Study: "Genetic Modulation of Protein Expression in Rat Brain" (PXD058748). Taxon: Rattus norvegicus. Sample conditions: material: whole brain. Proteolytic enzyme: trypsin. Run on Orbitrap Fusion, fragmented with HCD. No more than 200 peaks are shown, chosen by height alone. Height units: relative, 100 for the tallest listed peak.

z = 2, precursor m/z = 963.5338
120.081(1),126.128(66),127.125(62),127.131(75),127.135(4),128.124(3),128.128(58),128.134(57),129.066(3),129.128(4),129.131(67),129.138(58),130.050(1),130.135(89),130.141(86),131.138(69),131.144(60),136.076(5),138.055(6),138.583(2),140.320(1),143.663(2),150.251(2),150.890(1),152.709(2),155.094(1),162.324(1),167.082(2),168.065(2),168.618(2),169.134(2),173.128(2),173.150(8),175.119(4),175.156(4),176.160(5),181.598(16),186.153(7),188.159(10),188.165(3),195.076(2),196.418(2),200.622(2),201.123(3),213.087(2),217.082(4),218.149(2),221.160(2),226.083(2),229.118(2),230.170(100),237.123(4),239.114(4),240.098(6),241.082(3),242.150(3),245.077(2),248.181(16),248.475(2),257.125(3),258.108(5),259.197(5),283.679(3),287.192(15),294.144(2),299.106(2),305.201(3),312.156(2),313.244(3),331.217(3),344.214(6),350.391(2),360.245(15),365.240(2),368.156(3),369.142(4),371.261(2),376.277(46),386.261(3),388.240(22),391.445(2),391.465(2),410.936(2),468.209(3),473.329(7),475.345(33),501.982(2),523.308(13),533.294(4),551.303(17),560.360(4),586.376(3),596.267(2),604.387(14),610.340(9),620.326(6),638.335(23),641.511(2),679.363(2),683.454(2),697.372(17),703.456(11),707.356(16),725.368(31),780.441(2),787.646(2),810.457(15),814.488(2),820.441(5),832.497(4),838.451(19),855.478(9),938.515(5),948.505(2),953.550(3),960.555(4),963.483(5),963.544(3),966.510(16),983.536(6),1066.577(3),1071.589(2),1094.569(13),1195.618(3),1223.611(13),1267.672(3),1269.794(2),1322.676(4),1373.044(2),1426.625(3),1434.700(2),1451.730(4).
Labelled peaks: 376.277 is y1, 475.345 is y2, 604.387 is y3, 703.456 is y4, 832.497 is y5, 960.555 is y6, 820.441 is y12^2+, 287.192 is b1, 388.240 is b2, 551.303 is b3, 638.335 is b4, 725.368 is b5, 838.451 is b6, 966.510 is b7, 1094.569 is b8, 1223.611 is b9, 1322.676 is b10, 1451.730 is b11, 586.376 is y3-18, 814.488 is y5-18, 1071.589 is y7-17, 533.294 is b3-18, 620.326 is b4-18, 707.356 is b5-18, 948.505 is b7-18, 1434.700 is b11-17, 259.197 is a1, 360.245 is a2, 523.308 is a3, 610.340 is a4, 697.372 is a5, 810.457 is a6, 938.515 is a7, 1066.577 is a8, 1195.618 is a9, 173.128 is int SL-28, 201.123 is int SL, 229.118 is int EV, 240.098 is int QE-18, 242.150 is int LQ, 257.125 is int QQ, 258.108 is int QE, 136.076 is immonium Y, 230.170 is intact tag, 126.128 is reporter, 127.125 is reporter, 127.131 is reporter, 127.135 is reporter, 128.124 is reporter, 128.128 is reporter, 128.134 is reporter, 129.128 is reporter, 129.131 is reporter, 129.138 is reporter, 130.135 is reporter, 130.141 is reporter, 131.138 is reporter, 131.144 is reporter
Peptide candidates:
* [TMT6plex]-GTYSSLQQEVEVK[TMT6plex] [almost certain]
Mods: a TMT 6/10/11-plex tag on the N-terminus and a TMT 6/10/11-plex tag on K13 | Monoisotopic mass: 1925.0512 Da | Precursor error: +1.0 ppm | Bonds covered: 12 of 12 | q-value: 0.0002 | Source protein: Kinesin-like protein KIF3C (Kif3c, O55165) | Protein's organism: Rattus norvegicus | Stretches of unproven order: none